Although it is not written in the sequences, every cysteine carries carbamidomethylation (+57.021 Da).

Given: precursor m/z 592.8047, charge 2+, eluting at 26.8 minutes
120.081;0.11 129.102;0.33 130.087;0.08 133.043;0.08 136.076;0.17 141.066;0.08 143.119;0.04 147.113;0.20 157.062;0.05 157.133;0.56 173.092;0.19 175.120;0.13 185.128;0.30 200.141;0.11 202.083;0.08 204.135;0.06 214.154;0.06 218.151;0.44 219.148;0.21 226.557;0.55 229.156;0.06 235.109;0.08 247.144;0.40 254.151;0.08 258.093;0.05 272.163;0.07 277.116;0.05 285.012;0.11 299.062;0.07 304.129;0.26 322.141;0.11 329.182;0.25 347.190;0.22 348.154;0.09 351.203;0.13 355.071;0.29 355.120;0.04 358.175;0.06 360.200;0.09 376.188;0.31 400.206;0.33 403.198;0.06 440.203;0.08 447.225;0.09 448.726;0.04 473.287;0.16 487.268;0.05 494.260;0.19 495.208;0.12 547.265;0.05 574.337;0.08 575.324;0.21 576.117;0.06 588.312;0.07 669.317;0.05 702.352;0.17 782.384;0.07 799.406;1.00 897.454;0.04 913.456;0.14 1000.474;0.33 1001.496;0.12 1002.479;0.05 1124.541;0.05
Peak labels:
175.120  y1
360.200  y3
473.287  y4
588.312  y5
702.352  y6
799.406  y7
400.206  y7^2
913.456  y8
1000.474  y9
185.128  b2
272.163  b3
782.384  y7-NH3
254.151  b3-H2O
157.133  a2
Rank 1: ALSNPNDLNAR
Probability correct: 99%
Close rivals: none found
Calculated monoisotopic mass: 1183.5945 Da
Error: +0.3 ppm
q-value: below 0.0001
From protein: Alcohol dehydrogenase, class IV (Ferpe_1767, H9UE77)
Position in protein: 243-253
Measured neutral mass: 1183.595 Da
Order not shown by the fragments: A1-L2, N9-A10

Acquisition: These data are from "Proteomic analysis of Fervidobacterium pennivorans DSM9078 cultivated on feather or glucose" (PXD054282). Organism of origin: Fervidobacterium pennivorans DSM 9078. Conditions of this sample: strain: DSM 9078; genome: CP003260. Digestion: trypsin. The experiment used Orbitrap Exploris 480 as its mass spectrometer.